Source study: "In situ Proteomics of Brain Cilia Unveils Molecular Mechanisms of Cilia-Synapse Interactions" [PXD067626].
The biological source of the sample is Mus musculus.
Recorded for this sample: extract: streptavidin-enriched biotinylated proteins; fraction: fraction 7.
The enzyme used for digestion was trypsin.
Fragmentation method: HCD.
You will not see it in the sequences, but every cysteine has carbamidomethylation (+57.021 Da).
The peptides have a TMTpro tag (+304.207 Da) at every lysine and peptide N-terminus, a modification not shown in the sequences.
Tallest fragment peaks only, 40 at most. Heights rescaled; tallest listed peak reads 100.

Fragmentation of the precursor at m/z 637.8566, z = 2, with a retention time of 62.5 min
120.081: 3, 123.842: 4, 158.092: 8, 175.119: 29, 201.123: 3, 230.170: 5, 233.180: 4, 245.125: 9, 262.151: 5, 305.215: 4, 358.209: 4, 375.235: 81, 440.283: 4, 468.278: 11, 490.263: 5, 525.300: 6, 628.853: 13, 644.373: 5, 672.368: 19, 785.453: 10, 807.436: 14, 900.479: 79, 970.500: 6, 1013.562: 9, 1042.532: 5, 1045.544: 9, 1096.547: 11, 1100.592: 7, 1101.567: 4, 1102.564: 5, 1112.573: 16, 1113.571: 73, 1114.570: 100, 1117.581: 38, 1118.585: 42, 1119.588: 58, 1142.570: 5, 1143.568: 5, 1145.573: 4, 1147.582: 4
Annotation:
- y3+, 375.235
- b5+, 900.479
- y1+, 175.119
- b3+, 672.368
- y7+, 807.436
- parent-H2O++, 628.853
- b1+, 468.278
- b4+, 785.453
- b6+, 1013.562
- y2-NH3+, 245.125
- y1-NH3+, 158.092
- b7+, 1100.592
- b2+, 525.300
- y2+, 262.151
- y4+, 490.263
- a3+, 644.373
- y3-NH3+, 358.209
- whole tag, 305.215
- a1+, 440.283
- imm(F), 120.081
- int. LS, 201.123
Peptide call: YGFIDLSR
Confidence: confident, 99%
Modifications: only the fixed ones
Theoretical neutral mass: 1273.6991 Da
Precursor mass error: -0.4 ppm
Cleavages seen: 7 of 7
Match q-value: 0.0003
Source protein: Dipeptidyl peptidase 9 (Dpp9, Q8BVG4)
Species: Mus musculus
Observed mass: 1273.699 Da
Residues the ladder does not order: none